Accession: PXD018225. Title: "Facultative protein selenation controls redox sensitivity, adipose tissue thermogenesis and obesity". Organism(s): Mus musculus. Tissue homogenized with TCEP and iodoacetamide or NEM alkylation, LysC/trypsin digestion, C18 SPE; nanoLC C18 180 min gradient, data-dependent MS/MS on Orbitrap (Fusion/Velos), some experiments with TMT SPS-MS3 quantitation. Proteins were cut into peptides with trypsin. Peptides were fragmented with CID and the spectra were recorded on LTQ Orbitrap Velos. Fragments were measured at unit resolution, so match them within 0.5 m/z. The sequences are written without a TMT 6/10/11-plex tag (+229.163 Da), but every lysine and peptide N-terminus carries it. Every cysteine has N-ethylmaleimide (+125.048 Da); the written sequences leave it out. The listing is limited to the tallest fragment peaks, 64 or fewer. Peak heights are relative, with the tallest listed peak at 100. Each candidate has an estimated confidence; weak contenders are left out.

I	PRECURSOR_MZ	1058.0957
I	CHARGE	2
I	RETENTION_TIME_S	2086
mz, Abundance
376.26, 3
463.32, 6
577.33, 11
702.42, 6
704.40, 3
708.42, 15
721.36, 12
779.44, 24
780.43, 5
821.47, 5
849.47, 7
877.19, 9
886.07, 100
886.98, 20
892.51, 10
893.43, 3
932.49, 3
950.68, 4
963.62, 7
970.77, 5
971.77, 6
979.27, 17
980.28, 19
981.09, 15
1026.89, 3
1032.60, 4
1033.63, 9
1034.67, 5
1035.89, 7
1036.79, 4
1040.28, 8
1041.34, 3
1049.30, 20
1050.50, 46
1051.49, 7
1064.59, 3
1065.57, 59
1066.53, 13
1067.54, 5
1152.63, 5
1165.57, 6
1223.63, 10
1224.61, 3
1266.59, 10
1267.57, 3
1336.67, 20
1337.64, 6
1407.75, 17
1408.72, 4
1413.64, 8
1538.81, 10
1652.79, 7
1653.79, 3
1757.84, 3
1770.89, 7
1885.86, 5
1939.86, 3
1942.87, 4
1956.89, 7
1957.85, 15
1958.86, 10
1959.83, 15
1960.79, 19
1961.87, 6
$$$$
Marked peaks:
mz,ion
376.26,y(1)
463.32,y(2)
577.33,y(3)
708.42,y(4)
779.44,y(5)
892.51,y(6)
963.62,y(7)
1050.50,y(8)
1165.57,y(9)
1266.59,y(10)
1413.64,y(11)
1770.89,y(12)
886.07,y(12)++
702.42,b(2)
849.47,b(3)
950.68,b(4)
1065.57,b(5)
1152.63,b(6)
1223.63,b(7)
1336.67,b(8)
1407.75,b(9)
704.40,b(9)++
1538.81,b(10)
1652.79,b(11)
1032.60,y(8)-H2O
877.19,y(12)-H2O++
932.49,b(4)-H2O
821.47,a(3)
1049.30,precursor-H2O++
780.43,y(5) iso1
893.43,y(6) iso1
1051.49,y(8) iso1
1066.53,b(5) iso1
1224.61,b(7) iso1
1267.57,y(10) iso1
1337.64,b(8) iso1
1408.72,b(9) iso1
1653.79,b(11) iso1
First choice: DKFTDSAIAMNSK (99%)
Elemental formula: C84[13C]12H158N19[15N]3O28S
Monoisotopic mass: 2114.1650 Da
Explained intensity: 68%
Protein's organism: Mus musculus
Measured neutral mass: 2114.177 Da
Order taken from the database: none